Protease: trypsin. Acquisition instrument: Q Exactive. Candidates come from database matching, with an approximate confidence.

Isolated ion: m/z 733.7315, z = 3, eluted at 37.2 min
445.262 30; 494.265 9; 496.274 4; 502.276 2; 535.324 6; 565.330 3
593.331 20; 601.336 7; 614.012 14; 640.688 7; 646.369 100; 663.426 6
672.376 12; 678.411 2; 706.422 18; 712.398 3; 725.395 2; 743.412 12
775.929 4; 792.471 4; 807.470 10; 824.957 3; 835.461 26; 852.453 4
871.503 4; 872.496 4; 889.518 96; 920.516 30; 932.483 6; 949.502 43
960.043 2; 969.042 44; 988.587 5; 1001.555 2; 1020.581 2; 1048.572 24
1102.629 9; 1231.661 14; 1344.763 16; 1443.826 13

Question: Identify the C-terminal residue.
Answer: Lysine, K.

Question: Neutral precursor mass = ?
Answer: 2198.173 Da, i.e. (m/z − 1.00728) × 3.

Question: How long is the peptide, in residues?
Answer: Peptide length = 20 residues.

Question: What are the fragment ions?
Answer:
535.32,y5+
663.43,y6+ +K
792.47,y7+ +E
889.52,y8+ +P
445.26,y8++
988.59,y9+ +V
1102.63,y10+ +N
1231.66,y11+ +E
1344.76,y12+ +I
1443.83,y13+ +V
807.47,y15++ +GI
920.52,y17++ +PE
614.01,y17+++
969.04,y18++ +P
646.37,y18+++
871.50,y8-H2O+
872.50,y8-NH3+
960.04,y18-H2O++
494.27,internal PPEGI
593.33,internal PPEGIV
601.34,internal PEKFV
672.38,internal PEKFVA

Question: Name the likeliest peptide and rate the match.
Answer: FDPPEGIVIENVPEKFVAAK (prob. 0.99)